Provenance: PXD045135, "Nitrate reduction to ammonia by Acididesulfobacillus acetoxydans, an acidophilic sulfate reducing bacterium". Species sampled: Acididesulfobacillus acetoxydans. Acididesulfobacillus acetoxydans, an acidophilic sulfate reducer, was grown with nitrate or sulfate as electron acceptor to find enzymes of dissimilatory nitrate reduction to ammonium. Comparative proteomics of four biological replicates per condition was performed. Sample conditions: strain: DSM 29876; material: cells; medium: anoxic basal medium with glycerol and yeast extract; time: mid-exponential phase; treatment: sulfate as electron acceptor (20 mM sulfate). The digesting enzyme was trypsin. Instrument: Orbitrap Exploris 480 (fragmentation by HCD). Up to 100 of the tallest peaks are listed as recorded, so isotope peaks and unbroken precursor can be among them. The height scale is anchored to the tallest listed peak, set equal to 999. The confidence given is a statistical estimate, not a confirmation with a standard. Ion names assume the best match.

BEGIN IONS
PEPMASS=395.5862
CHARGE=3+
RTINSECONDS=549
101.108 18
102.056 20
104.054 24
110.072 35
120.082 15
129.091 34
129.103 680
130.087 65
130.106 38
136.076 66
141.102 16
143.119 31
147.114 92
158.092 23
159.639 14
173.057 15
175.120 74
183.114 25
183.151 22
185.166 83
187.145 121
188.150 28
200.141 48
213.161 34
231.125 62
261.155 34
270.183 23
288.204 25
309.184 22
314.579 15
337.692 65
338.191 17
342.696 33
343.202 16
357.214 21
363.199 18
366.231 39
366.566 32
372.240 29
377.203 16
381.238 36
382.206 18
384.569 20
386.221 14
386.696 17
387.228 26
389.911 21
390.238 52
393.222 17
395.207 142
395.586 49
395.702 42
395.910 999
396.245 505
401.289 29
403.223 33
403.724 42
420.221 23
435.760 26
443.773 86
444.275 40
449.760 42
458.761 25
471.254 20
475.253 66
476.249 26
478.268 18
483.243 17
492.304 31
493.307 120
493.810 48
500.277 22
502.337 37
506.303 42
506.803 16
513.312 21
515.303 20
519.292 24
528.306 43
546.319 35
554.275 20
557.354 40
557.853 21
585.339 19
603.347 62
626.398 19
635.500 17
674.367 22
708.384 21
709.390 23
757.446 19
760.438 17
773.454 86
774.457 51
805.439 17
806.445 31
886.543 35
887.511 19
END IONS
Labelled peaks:
101.108 imm(K)
129.103 y(1)-H2O
130.087 y(1)-NH3
130.106 y(1)-H2O isotope
141.102 b(3)-H2O++
147.114 y(1)
183.114 b(2)-NH3
200.141 b(2)
261.155 y(2)
270.183 VLG internal
343.202 y(3)-NH3
357.214 IKD internal
387.228 y(7)++
389.911 prec-NH3+++
395.586 prec+++
443.773 y(8)++
444.275 y(8)++ isotope
475.253 y(4)
493.307 y(9)++
493.810 y(9)++ isotope
557.354 y(10)++
557.853 y(10)++ isotope
585.339 y(5)-H2O
603.347 y(5)
773.454 y(7)
774.457 y(7) isotope
886.543 y(8)
Call: AKVLGIKDVNK (99%)
Chemical formula: C53H97N15O15; Monoisotopic mass: 1183.7289 Da; Mass error: +6.7 ppm; Intensity explained: 33%; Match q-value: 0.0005; Protein match: Fructose-1,6-bisphosphatase (DEACI_0376, A0A8S0W6D3); Species: Acididesulfobacillus acetoxydans